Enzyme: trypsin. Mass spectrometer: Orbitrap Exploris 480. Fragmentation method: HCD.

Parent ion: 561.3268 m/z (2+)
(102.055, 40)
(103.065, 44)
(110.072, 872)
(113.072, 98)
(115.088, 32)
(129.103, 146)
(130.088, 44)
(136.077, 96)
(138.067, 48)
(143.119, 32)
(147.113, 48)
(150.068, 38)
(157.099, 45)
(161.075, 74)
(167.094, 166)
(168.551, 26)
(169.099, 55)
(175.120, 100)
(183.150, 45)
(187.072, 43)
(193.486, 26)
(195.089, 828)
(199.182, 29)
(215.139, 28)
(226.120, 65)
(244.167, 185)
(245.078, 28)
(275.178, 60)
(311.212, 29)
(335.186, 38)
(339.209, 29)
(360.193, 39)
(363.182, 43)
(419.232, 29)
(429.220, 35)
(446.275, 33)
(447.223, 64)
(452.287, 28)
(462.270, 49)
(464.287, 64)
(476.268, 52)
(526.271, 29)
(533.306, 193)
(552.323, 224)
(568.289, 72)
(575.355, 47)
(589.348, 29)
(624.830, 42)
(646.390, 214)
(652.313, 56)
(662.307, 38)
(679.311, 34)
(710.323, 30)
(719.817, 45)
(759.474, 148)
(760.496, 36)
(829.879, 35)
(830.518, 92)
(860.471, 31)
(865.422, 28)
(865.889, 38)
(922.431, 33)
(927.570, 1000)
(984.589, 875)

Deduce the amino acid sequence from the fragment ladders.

At charge 2+, a precursor m/z of 561.3268 gives a neutral mass of 1120.639 Da.

y series from the C-terminal end, starting value H2O + H+ (19.018):
y1 175.120: +156.102 = R
y ion 446.275: +271.155 = a gap, not read here
y ion 533.306: +87.031 = S
y ion 646.390: +113.084 = L/I
y ion 759.474: +113.084 = L/I
y ion 830.518: +71.044 = A
y ion 927.570: +97.052 = P
y ion 984.589: +57.019 = G
From: last y ion; to: whole peptide (MH+); difference: 137.06 = H

We read the b series from the N-terminus, starting from a proton (1.007):
b2 195.089: +194.082 = possibly G + H (order not shown)
b4 363.182: +168.093 = possibly A + P (order not shown)
b5 476.268: +113.086 = L/I
b6 589.348: +113.080 = L/I

Reading, N- to C-terminus: HGPALLS{271.155}R (unresolved stretches are given as masses). Leu and Ile weigh the same, so both are written L.

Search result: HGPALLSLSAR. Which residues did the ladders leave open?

LSA accounts for the 271.155 gap (calc. 271.153).
The whole peptide comes to 1120.635 Da, against 1120.639 measured.

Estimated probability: 99%
Fragment annotation:
ion	m/z
y9	927.570
y10	984.589
H immonium	110.072
b2	195.089
parent-H2O++	552.323
y6	646.390
y5	533.306
a2	167.094
y7	759.474
y1	175.120
y8	830.518
int GPA	226.120
y9++	464.287
int PA	169.099
b5	476.268
b4	363.182
a4	335.186
y4	446.275
b6	589.348